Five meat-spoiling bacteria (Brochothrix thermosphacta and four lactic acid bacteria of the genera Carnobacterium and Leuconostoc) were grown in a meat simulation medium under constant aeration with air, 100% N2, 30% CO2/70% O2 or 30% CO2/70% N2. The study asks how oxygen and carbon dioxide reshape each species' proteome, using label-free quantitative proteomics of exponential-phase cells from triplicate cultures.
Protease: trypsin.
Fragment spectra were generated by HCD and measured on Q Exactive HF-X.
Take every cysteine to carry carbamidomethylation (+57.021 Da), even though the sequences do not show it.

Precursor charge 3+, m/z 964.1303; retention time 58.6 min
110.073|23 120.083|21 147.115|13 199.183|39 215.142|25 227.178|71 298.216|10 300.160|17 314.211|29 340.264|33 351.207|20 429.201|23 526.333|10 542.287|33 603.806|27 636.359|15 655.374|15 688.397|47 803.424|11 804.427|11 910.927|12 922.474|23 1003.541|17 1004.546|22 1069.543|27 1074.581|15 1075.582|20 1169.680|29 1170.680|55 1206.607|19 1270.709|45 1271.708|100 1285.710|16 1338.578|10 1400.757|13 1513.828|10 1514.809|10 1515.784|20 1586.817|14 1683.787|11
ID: KGFGFIESEDGGDVFVHFSAIQGDGFK [tentative, 60%]
Fragment ions: 603.81 y11^2+, 1069.54 y10, 110.07 immonium H, 922.47 y9, 120.08 immonium F, 351.21 y3, 1206.61 y11, 147.12 y1